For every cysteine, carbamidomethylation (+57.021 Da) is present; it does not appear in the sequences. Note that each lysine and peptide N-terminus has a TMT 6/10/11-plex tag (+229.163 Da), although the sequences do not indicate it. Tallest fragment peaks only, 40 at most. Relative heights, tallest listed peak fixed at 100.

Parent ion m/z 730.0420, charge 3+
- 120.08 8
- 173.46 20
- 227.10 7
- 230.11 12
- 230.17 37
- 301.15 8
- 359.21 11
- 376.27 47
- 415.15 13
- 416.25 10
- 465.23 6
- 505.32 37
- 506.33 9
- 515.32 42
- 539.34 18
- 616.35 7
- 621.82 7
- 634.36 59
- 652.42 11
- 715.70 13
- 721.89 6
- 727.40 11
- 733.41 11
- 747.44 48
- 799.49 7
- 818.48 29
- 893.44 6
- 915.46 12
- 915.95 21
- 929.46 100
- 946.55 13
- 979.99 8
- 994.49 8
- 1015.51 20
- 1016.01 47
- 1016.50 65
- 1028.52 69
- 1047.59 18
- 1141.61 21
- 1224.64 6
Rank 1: EFGAVCTPEFFLYK, carrying a sodium ion in place of a proton (+21.982 Da) at an undetermined site
Estimated confidence: 90%
Peak identities:
- 120.08: Imm-F
- 230.17: whole tag
- 359.21: b1
- 376.27: y1
- 539.34: y2
- 652.42: y3
- 733.41: b5
- 799.49: y4
- 893.44: b6
- 915.46: y13(2+)
- 946.55: y5
- 994.49: b7

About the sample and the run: The biological material was derived from Arabidopsis thaliana. Sample conditions: material: seedling. For digestion, trypsin was used. Measured on Q Exactive (HCD).